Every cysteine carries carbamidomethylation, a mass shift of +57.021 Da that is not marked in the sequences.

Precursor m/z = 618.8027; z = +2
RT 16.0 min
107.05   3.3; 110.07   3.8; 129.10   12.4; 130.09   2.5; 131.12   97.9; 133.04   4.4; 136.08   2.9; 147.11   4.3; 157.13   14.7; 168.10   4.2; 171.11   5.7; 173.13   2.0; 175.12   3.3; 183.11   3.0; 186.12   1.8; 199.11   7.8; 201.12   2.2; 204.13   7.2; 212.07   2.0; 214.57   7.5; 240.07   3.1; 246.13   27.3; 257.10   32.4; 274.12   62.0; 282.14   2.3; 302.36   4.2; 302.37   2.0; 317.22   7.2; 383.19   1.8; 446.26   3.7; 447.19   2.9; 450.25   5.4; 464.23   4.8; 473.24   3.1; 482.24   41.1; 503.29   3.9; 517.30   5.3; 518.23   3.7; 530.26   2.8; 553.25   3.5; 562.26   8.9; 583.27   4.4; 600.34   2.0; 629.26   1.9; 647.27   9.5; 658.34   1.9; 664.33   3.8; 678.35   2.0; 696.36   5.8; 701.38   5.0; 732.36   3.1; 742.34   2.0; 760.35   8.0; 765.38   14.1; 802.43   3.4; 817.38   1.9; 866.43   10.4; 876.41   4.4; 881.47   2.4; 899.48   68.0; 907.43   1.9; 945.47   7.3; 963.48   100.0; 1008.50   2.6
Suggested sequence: LCPTTM(+15.99)AELGK (confident, 99%)
Modified residues: oxidation on M6; Precursor mass error: +1.5 ppm; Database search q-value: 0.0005; Stretches of unproven order: none
Annotated peaks: y(1)-H2O 129.10; y(1)-NH3 130.09; Imm-C(cam) 133.04; y(1) 147.11; int. LG 171.11; y(2)-H2O 186.12; int. PT 199.11; y(2) 204.13; a(2) 246.13; b(2) 274.12; y(3) 317.22; y(7)^2 383.19; y(4) 446.26; int. PTTM(+15.99) 447.19; y(9)-CH4SO^2 450.25; y(9)-H2O^2 473.24; y(9)^2 482.24; y(5) 517.30; int. PTTM(+15.99)A 518.23; y(10)-CH4SO^2 530.26; y(10)-H2O^2 553.25; y(10)^2 562.26; y(6)-CH4SO 600.34; int. PTTM(+15.99)AE 647.27; y(6) 664.33; y(7)-CH4SO 701.38; y(7) 765.38; y(8)-CH4SO 802.43; y(8) 866.43; y(9)-CH4SO 899.48; y(9)-H2O 945.47; y(9) 963.48

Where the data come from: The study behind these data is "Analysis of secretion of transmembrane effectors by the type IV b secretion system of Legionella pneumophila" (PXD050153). The analysed material came from Legionella pneumophila. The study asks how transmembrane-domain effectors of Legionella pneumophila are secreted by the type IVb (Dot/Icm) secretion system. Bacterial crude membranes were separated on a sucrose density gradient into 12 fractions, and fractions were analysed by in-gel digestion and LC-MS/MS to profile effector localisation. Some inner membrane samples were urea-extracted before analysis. Peptides were generated by digestion with trypsin. Mass spectrometer Q Exactive, fragmentation HCD.